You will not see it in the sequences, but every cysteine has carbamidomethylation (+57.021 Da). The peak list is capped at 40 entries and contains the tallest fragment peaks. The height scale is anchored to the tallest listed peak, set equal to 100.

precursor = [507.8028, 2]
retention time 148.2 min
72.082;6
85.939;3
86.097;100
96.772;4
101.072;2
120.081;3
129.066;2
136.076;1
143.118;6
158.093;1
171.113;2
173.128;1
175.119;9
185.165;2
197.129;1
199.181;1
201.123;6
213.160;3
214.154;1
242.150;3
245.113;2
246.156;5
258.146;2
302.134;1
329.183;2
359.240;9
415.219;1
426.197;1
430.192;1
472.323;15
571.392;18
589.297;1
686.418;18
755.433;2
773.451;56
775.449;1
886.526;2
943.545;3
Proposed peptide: AGISDVLIAR
Assignment confidence: 99%
PTMs: none
Backbone bonds with an ion: 8 of 9
Precursor neutral mass: 1013.591 Da
Annotated peaks: 175.12 [y1], 246.16 [y2], 359.24 [y3], 472.32 [y4], 571.39 [y5], 686.42 [y6], 773.45 [y7], 886.53 [y8], 129.07 [b2], 242.15 [b3], 329.18 [b4], 158.09 [y1-NH3], 755.43 [y7-H2O], 426.20 [b5-H2O], 101.07 [a2], 214.15 [a3], 143.12 [internal-GI-CO], 171.11 [internal-GI], 173.13 [internal-IS-CO], 185.17 [internal-VL-CO], 201.12 [internal-IS], 213.16 [internal-VL], 258.15 [internal-GIS], 302.13 [internal-SDV], 415.22 [internal-ISDV], 72.08 [Imm-V], 86.10 [Imm-L/I]

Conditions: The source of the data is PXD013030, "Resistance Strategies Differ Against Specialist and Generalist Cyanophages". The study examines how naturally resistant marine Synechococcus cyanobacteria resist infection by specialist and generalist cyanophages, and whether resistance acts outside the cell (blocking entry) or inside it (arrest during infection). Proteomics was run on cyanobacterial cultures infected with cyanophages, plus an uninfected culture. Proteins extracted in 2% SDC with sonication, reduced, alkylated and digested twice with trypsin, desalted on C18 tips; label-free reverse-phase nanoLC (180 min gradient) on a Q Exactive Plus, positive mode, top-10 HCD. Experimental condition: organism: Synechococcus; treatment: cyanophage infection. Peptides were generated by digestion with trypsin. Peptide fragmentation: HCD.